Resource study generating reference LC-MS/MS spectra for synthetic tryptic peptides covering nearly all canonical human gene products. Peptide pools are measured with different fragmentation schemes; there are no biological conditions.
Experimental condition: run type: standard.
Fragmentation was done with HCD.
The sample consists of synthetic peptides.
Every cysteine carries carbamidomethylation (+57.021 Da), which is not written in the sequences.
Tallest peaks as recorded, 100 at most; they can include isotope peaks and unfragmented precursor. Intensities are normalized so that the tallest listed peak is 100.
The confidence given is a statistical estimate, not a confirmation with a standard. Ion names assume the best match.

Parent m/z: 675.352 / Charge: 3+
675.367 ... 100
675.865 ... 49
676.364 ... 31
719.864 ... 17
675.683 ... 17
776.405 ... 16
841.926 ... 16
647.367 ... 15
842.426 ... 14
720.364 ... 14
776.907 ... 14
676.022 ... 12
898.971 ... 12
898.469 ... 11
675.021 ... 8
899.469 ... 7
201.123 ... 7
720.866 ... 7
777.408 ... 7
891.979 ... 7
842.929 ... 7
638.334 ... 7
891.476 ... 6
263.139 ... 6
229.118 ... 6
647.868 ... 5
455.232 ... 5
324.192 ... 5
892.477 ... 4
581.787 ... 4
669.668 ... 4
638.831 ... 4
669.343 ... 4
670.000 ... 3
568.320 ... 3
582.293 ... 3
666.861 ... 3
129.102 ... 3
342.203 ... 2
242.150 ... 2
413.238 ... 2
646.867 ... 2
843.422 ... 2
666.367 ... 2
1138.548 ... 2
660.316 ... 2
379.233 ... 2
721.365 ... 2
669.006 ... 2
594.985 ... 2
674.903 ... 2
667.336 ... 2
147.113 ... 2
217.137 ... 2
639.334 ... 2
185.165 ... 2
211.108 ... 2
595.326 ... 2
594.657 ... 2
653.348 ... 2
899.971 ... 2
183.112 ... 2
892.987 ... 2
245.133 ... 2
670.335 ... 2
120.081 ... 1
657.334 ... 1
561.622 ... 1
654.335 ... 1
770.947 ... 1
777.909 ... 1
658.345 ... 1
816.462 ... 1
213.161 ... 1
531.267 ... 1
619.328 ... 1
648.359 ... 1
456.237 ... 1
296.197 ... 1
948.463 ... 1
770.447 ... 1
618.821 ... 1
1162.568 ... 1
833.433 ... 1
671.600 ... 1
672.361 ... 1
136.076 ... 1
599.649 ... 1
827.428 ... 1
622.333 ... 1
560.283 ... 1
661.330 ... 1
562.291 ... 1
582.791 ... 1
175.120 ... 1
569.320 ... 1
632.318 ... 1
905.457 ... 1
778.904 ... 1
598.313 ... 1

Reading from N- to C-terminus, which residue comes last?
Lysine (K).

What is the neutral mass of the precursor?
Take the m/z, subtract 1.00728, multiply what remains by 3, and you get 2023.034 Da.

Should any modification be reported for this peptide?
No modifications to list.

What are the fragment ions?
719.86 y11^2, 776.41 y12^2, 841.93 y13^2, 842.43 y13^2+i, 720.36 y11^2+i, 776.91 y12^2+i, 898.97 y14^2+i, 898.47 y14^2, 899.47 y14^2+2i, 201.12 a2, 720.87 y11^2+2i, 777.41 y12^2+2i, 842.93 y13^2+2i, 638.33 y10^2, 229.12 b2, 455.23 b4-H2O, 324.19 b3-H2O, 581.79 y9^2, 638.83 y10^2+i, 669.34 precursor-H2O^3, 568.32 b5-H2O, 582.29 y9^2+i, 129.10 y1-H2O, 342.20 b3, 660.32 y5, 721.37 y11^2+3i, 147.11 y1, 217.14 internal IM-CO, 639.33 y10^2+2i, 185.17 internal VI-CO, 211.11 b2-H2O, 899.97 y14^2+3i, 245.13 internal IM, 561.62 y13^3, 777.91 y12^2+3i, 213.16 internal VI, 531.27 y8^2, 456.24 b4-H2O+i, 1162.57 y9, 136.08 Imm-Y, 582.79 y9^2+2i, 569.32 b5-H2O+i

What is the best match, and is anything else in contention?
EVIMLYLTLCKPCQQK (99%)